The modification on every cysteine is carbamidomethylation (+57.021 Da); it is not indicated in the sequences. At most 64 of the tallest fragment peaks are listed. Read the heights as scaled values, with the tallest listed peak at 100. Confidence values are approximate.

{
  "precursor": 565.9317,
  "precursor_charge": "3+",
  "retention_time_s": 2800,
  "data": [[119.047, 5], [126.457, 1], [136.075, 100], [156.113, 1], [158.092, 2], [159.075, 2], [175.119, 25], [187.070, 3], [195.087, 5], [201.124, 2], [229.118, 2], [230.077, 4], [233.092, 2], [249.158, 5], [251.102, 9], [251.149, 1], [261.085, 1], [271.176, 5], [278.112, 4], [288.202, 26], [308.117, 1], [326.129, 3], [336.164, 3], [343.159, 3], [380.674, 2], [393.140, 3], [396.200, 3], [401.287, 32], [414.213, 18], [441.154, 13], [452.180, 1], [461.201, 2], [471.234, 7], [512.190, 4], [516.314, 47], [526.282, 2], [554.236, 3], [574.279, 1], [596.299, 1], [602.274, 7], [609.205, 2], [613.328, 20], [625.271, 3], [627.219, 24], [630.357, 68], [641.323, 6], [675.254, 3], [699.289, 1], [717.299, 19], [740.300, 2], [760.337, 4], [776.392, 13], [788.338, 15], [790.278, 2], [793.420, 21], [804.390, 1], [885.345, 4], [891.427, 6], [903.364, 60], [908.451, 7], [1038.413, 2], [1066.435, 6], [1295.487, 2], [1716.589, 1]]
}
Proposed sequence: YIHGMDADYNDIIR - 0.99
PTMs: none | Elemental formula: C74H110N20O24S | Theoretical neutral mass: 1694.7723 Da | Bond coverage: 11 of 13 | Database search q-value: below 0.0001 | Protein match: Pyruvate decarboxylase (SMACR_03488, A0A8S8ZJ11) | Protein's organism: Sordaria macrospora | Neutral mass: 1694.773 Da
Matched peaks: 175.119 = y1; 288.202 = y2; 401.287 = y3; 516.314 = y4; 630.357 = y5; 793.420 = y6; 908.451 = y7; 414.213 = b3; 471.234 = b4; 602.274 = b5; 717.299 = b6; 788.338 = b7; 903.364 = b8; 1066.435 = b9; 1295.487 = b11; 158.092 = y1-NH3; 271.176 = y2-NH3; 613.328 = y5-NH3; 776.392 = y6-NH3; 891.427 = y7-NH3; 396.200 = b3-H2O; 699.289 = b6-H2O; 249.158 = a2; 574.279 = a5; 159.075 = DA-CO internal; 187.070 = DA internal; 195.087 = HG internal; 201.124 = DI-CO internal; 229.118 = DI internal; 230.077 = ND internal; 251.149 = IH internal; 278.112 = YN internal; 326.129 = HGM internal; 343.159 = NDI internal; 393.140 = DYN internal; 441.154 = HGMD internal; 136.075 = Imm-Y

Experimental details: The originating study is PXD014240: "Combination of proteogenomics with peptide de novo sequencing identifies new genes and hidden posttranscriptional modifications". Taxon: Sordaria macrospora. For digestion, trypsin was used.